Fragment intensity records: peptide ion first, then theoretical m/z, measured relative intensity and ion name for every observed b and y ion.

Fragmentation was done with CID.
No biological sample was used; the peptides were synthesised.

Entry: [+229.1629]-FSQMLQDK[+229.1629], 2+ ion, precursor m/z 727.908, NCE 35
peak 376.276 / 76 y_1+
peak 377.239 / 24 b_1+
peak 464.271 / 9 b_2+
peak 491.303 / 12 y_2+
peak 592.329 / 28 b_3+
peak 619.361 / 16 y_3+
peak 732.445 / 6 y_4+
peak 836.454 / 18 b_5+
peak 863.486 / 17 y_5+
peak 964.512 / 13 b_6+
peak 991.544 / 8 y_6+
peak 1078.576 / 30 y_7+
peak 1079.539 / 100 b_7+

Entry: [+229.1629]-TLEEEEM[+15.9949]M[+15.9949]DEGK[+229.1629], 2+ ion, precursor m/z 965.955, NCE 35
peak 331.218 / 8 b_1+
peak 376.276 / 9 y_1+
peak 433.297 / 44 y_2+
peak 444.302 / 10 b_2+
peak 562.340 / 100 y_3+
peak 573.345 / 42 b_3+
peak 677.367 / 10 y_4+
peak 702.387 / 30 b_4+
peak 800.850 / 2 y_11++
peak 824.402 / 9 y_5+
peak 831.430 / 42 b_5+
peak 960.472 / 4 b_6+
peak 1100.480 / 13 y_7+
peak 1107.508 / 9 b_7+
peak 1229.523 / 13 y_8+
peak 1254.543 / 6 b_8+
peak 1358.565 / 20 y_9+
peak 1369.570 / 50 b_9+
peak 1487.608 / 6 y_10+
peak 1498.613 / 23 b_10+
peak 1555.634 / 5 b_11+
peak 1600.692 / 7 y_11+

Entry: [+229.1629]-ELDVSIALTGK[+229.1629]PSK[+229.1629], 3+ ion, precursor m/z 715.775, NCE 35
peak 359.213 / 15 b_1+
peak 376.276 / 14 y_1+
peak 459.313 / 5 y_4++
peak 463.308 / 4 y_2+
peak 472.297 / 9 b_2+
peak 487.824 / 23 y_5++
peak 538.347 / 31 y_6++
peak 560.361 / 100 y_3+
peak 587.324 / 71 b_3+
peak 594.889 / 13 y_7++
peak 630.408 / 28 y_8++
peak 686.392 / 21 b_4+
peak 730.466 / 15 y_10++
peak 773.424 / 21 b_5+
peak 780.000 / 72 y_11++
peak 793.482 / 76 b_11++
peak 837.514 / 19 y_12++
peak 842.008 / 3 b_12++
peak 885.524 / 5 b_13++
peak 886.508 / 17 b_6+
peak 894.056 / 15 y_13++
peak 917.618 / 9 y_4+
peak 957.545 / 26 b_7+
peak 974.640 / 22 y_5+
peak 1070.630 / 12 b_8+
peak 1075.688 / 18 y_6+
peak 1171.677 / 5 b_9+
peak 1188.772 / 6 y_7+
peak 1228.699 / 3 b_10+
peak 1259.809 / 6 y_8+
peak 1459.925 / 1 y_10+
peak 1585.957 / 1 b_11+

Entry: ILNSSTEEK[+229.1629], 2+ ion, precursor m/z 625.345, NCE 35
peak 227.175 / 14 b_2+
peak 341.218 / 18 b_3+
peak 368.208 / 3 y_4++
peak 376.276 / 86 y_1+
peak 411.724 / 6 y_5++
peak 428.250 / 18 b_4+
peak 455.240 / 1 y_6++
peak 505.318 / 100 y_2+
peak 512.261 / 28 y_7++
peak 515.282 / 18 b_5+
peak 634.361 / 51 y_3+
peak 735.409 / 63 y_4+
peak 745.373 / 18 b_7+
peak 822.441 / 28 y_5+
peak 874.415 / 14 b_8+
peak 909.473 / 19 y_6+
peak 1023.516 / 17 y_7+